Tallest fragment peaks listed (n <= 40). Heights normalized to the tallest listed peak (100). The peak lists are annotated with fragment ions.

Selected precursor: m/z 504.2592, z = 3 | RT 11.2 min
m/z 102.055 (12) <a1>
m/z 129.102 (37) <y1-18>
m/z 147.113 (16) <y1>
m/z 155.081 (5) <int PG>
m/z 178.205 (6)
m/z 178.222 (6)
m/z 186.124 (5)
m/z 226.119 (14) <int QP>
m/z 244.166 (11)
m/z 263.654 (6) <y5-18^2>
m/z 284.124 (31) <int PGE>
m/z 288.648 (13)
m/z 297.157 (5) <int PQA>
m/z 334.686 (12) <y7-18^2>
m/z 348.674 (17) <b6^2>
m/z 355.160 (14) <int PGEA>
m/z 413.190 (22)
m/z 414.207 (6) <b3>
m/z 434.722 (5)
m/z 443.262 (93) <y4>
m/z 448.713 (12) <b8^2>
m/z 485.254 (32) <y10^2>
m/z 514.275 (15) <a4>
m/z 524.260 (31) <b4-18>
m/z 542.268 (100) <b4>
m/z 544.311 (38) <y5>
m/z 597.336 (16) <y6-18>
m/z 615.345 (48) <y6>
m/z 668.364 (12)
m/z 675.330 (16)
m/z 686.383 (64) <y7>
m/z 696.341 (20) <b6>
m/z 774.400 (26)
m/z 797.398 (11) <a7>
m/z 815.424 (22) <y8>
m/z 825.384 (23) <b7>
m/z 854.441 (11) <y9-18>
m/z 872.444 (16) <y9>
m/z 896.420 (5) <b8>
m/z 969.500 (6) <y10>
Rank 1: ERQQPGEAATPQAK, 99%
Mods: none
Intensity explained: 86%
Bonds covered: 9 of 13
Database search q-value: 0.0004
Observed mass: 1509.756 Da
Order not fixed by the main ion series: E1-Q3, P11-A13

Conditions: The sample: run type: standard; material: synthetic tryptic peptide pool. Precursors were fragmented using HCD; instrument: Orbitrap Fusion ETD. Material: synthetic peptides.